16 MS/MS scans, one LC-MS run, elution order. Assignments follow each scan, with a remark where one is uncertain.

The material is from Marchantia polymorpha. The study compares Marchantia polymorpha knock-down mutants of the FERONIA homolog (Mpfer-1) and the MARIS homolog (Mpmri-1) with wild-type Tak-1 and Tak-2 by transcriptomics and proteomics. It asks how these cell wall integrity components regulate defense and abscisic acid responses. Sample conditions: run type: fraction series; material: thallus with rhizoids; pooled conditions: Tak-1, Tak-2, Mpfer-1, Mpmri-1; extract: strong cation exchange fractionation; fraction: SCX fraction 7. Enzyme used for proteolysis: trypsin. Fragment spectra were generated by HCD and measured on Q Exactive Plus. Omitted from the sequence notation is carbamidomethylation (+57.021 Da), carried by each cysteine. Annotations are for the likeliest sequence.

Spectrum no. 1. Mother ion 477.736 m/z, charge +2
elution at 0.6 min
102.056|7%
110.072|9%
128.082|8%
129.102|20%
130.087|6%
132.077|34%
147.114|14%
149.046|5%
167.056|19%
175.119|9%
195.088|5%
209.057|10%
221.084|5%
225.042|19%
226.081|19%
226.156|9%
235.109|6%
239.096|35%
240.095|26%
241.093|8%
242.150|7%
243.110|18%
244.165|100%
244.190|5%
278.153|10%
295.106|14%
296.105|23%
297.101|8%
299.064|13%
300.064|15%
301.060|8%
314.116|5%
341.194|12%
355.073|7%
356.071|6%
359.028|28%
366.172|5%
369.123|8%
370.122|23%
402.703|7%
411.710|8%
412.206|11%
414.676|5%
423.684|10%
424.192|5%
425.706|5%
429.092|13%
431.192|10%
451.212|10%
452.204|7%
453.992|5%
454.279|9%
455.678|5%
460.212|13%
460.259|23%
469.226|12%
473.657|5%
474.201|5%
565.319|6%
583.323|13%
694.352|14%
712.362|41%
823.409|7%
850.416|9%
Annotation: 147.114 y1 +K | 341.194 y3 +GH | 454.279 y4 +L | 583.323 y5 +E | 712.362 y6 +E | 243.110 b2 +NQ | 129.102 y1-H2O | 130.087 y1-NH3 | 694.352 y6-H2O | 411.710 y7-H2O^2 | 412.206 y7-NH3^2 | 226.081 b2-NH3 | 469.226 p-NH3^2 | 102.056 immonium E | 110.072 immonium H
Best hit: NQEELGHK
Assignment confidence: 95%

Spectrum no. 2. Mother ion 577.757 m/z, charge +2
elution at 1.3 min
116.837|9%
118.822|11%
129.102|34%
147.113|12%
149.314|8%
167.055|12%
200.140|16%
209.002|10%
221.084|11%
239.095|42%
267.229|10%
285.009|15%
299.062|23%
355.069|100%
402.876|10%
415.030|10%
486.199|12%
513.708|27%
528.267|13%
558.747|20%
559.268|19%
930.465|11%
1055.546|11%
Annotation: -
Best hit: none found

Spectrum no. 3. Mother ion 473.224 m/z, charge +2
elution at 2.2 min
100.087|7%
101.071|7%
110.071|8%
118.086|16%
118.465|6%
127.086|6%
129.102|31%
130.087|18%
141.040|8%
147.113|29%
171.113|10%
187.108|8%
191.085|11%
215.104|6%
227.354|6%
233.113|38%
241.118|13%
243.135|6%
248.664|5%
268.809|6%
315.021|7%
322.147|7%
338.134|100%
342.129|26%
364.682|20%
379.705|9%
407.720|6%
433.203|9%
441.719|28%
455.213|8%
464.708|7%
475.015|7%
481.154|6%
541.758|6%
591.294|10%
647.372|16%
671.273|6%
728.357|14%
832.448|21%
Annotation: -
Best hit: no reliable match

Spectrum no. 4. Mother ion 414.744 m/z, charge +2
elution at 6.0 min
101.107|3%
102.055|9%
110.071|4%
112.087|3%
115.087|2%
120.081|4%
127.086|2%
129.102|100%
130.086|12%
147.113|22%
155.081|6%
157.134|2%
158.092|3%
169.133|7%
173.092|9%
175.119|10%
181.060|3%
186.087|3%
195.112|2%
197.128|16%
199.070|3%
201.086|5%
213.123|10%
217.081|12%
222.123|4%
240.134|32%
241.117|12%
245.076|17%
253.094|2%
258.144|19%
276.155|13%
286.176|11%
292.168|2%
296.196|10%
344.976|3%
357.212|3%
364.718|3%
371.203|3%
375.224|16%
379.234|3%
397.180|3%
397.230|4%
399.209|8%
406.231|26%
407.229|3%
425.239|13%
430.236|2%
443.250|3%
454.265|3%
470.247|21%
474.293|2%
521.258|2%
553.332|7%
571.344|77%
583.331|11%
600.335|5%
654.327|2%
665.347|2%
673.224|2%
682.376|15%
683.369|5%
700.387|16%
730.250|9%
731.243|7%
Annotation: 147.113 y1 +K | 276.155 y2 +E | 375.224 y3 +V | 474.293 y4 +V | 571.344 y5 +P | 286.176 y5^2 | 700.387 y6 +E | 258.144 b2 +KE | 454.265 b4 +PV | 553.332 b5 +V | 682.376 b6 +E | 129.102 y1-H2O | 130.086 y1-NH3 | 357.212 y3-H2O | 240.134 b2-H2O | 241.117 b2-NH3 | 665.347 b6-NH3 | 101.107 a1 | 406.231 p-NH3^2 | 169.133 PV-CO internal | 197.128 PV internal | 296.196 PVV internal | 425.239 EPVV internal | 102.055 immonium E
Best hit: KEPVVEK
Assignment confidence: 90%

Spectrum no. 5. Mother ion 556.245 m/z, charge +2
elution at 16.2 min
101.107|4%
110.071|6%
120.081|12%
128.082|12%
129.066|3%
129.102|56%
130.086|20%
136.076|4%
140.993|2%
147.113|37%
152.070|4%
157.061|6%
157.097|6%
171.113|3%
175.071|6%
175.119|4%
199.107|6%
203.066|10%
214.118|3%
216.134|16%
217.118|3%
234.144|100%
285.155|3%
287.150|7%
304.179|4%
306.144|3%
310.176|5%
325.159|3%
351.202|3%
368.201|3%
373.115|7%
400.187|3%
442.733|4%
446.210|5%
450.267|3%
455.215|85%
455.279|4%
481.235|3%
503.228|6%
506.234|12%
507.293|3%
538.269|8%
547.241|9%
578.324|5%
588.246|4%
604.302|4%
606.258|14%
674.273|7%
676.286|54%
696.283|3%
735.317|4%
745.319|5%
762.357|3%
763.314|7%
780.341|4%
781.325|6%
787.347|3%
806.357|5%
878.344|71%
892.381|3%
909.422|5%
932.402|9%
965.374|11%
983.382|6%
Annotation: -
Best hit: none found

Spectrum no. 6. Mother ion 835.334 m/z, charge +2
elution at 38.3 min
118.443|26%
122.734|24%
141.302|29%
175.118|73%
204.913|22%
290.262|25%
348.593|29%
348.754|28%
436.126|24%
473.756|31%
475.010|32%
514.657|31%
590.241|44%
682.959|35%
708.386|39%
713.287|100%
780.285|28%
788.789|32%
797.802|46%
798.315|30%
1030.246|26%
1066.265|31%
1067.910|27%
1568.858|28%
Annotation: -
Best hit: unassigned

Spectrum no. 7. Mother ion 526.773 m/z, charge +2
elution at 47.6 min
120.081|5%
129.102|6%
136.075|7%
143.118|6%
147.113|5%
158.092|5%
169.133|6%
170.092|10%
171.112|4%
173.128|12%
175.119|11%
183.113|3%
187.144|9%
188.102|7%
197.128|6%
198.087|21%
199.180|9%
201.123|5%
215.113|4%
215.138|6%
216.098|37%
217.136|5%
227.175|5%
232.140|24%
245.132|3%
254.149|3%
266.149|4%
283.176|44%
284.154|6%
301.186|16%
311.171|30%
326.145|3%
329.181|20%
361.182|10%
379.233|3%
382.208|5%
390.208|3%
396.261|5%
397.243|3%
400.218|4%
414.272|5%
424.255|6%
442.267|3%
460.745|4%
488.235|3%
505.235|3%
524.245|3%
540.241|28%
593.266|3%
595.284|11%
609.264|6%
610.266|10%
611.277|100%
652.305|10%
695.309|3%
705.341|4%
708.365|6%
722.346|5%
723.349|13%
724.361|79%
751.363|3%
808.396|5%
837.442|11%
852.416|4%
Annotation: 175.119 y1 +R | 390.208 y4 +GSA | 505.235 y5 +D | 652.305 y6 +F | 751.363 y7 +V | 852.416 y8 +T | 201.123 b2 +LS | 158.092 y1-NH3 | 183.113 b2-H2O | 173.128 a2 | 120.081 immonium F
Best hit: LSTVFDGSAR
Assignment confidence: 90%

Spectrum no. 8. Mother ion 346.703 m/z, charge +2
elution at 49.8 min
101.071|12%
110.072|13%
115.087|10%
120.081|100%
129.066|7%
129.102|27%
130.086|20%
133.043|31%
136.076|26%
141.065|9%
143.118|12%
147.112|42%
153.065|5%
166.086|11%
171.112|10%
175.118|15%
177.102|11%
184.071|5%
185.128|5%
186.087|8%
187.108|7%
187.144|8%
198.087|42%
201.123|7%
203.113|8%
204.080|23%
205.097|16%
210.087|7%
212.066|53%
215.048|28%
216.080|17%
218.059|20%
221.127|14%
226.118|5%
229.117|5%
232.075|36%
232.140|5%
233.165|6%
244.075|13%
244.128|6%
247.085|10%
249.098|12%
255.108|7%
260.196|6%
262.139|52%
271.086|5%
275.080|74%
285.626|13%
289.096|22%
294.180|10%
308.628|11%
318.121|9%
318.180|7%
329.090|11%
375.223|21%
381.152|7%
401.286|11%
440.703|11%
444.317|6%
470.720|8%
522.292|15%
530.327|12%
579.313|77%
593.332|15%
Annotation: -
Best hit: unknown

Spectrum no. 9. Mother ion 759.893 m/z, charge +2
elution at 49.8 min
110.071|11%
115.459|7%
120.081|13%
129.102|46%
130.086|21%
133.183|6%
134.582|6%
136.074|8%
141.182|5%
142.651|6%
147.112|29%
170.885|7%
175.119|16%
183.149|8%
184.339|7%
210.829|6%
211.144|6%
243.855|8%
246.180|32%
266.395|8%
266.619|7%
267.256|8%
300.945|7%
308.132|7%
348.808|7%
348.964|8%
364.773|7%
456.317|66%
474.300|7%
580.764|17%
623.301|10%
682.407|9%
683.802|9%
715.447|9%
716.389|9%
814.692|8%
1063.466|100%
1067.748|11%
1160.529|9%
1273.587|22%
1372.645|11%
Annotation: 147.112 y1 +K | 246.180 y2 +V | 456.317 y4 +PI | 1063.466 b9 | 1160.529 b10 +P | 580.764 b10^2 | 129.102 y1-H2O | 130.086 y1-NH3 | 183.149 PI-CO internal | 211.144 PI internal | 120.081 immonium F
Best hit: VTEGRFEEDPIVK
Assignment confidence: 80%
Could also be: anything else (prob. 20%)

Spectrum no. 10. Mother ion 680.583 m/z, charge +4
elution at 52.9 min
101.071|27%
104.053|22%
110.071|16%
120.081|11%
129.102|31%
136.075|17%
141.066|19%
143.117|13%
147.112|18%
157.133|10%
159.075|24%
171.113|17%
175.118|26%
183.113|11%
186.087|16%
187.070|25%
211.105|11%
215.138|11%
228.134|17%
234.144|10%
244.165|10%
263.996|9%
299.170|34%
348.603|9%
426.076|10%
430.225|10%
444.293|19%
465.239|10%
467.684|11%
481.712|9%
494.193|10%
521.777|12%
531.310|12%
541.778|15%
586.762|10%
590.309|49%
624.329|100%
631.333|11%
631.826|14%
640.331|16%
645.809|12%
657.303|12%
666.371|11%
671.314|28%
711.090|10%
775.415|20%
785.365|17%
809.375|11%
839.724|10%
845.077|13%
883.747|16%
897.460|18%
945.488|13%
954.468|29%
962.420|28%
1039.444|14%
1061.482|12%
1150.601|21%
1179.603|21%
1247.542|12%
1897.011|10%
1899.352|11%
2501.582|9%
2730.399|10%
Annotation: 147.112 y1 +K | 234.144 y2 +S | 531.310 y5 +PVT | 945.488 y10 | 541.778 y11^2 +H | 1179.603 y12 +P | 590.309 y12^2 | 775.415 y16^2 | 845.077 y25^3 | 187.070 b2 +AD | 1039.444 b10 | 129.102 y1-H2O | 631.826 y13-H2O^2 | 159.075 a2 | 101.071 immonium Q | 104.053 immonium M | 110.071 immonium H
Best hit: ADANTTHEQAMGLVTPHASQGAPVTSK
Assignment confidence: 90%

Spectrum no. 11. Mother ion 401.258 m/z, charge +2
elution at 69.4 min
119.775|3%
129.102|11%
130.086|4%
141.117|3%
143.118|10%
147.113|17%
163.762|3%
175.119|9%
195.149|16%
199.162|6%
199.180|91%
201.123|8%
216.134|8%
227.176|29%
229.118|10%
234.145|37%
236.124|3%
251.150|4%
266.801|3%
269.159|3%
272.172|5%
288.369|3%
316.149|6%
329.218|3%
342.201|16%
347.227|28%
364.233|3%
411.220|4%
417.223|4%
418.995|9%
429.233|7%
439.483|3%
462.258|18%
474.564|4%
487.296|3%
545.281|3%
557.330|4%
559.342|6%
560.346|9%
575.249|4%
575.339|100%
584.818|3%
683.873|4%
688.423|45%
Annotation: 147.113 y1 +K | 234.145 y2 +S | 347.227 y3 +L | 462.258 y4 +D | 575.339 y5 +L | 688.423 y6 +L | 227.176 b2 +LL | 129.102 y1-H2O | 130.086 y1-NH3 | 216.134 y2-H2O | 329.218 y3-H2O | 557.330 y5-H2O | 199.180 a2 | 201.123 LS internal | 229.118 LD internal | 316.149 DLS internal | 342.201 LLD internal | 429.233 LDLS internal
Best hit: LLLDLSK
Assignment confidence: 95%

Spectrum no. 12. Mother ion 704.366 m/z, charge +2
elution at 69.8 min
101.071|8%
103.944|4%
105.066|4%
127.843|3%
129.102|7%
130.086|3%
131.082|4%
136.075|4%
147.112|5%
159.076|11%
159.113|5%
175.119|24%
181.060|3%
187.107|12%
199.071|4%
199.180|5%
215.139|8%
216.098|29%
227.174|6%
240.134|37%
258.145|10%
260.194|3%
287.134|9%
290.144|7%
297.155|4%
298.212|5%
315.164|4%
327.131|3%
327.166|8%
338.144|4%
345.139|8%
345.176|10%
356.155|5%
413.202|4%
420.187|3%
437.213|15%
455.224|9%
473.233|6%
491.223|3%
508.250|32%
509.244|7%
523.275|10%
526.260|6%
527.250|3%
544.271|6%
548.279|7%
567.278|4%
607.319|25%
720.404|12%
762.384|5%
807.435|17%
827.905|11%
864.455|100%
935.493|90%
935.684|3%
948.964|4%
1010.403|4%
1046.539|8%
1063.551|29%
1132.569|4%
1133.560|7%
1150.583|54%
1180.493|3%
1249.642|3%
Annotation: -
Best hit: none found

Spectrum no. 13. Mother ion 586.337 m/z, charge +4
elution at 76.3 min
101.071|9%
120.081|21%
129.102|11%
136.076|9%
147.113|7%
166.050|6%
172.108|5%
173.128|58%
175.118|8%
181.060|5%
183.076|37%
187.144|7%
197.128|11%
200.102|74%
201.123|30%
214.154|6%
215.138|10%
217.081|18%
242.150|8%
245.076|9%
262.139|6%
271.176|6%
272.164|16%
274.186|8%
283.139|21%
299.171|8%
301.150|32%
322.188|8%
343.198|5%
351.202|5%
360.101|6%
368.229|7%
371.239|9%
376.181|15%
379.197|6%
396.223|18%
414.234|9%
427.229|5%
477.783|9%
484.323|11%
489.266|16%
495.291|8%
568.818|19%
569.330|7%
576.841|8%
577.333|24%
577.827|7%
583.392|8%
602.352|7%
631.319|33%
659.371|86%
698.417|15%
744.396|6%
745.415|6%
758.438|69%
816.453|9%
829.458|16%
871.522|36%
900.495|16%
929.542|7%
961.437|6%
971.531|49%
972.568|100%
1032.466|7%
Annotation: -
Best hit: not identified

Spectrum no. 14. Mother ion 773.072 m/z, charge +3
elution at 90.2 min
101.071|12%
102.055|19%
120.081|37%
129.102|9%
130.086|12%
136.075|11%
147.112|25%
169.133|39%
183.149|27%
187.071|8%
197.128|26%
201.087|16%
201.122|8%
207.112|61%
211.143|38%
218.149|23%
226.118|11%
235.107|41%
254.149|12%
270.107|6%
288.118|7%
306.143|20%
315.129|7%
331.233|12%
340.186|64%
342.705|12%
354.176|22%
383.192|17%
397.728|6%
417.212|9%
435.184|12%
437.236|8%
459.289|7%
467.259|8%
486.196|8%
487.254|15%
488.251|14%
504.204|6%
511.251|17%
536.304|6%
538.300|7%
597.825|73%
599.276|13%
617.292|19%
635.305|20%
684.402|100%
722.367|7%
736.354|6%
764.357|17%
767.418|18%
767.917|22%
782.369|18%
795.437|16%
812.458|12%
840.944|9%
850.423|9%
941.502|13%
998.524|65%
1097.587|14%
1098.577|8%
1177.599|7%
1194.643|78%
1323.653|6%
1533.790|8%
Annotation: -
Best hit: unassigned

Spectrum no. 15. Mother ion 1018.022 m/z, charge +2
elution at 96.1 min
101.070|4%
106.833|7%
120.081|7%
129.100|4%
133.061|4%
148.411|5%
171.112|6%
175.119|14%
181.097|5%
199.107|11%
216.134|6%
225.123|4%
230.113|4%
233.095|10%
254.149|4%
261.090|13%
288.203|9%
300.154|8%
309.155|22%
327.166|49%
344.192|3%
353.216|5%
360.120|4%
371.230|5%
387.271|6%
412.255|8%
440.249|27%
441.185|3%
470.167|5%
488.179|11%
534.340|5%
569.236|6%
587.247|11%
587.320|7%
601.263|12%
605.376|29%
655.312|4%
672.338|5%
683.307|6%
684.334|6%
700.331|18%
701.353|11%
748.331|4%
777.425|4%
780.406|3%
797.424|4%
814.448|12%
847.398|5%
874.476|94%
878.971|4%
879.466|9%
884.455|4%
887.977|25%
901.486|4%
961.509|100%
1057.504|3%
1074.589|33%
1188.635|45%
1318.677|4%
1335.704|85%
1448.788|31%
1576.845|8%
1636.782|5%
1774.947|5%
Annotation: -
Best hit: unassigned

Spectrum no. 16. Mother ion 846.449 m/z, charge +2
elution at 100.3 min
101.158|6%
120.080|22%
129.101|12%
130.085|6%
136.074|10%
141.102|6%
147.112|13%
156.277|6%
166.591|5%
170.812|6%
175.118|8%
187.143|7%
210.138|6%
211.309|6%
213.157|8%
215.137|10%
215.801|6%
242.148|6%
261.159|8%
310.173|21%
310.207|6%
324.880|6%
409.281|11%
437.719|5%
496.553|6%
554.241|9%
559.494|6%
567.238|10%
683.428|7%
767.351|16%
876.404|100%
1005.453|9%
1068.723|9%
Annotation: -
Best hit: no reliable match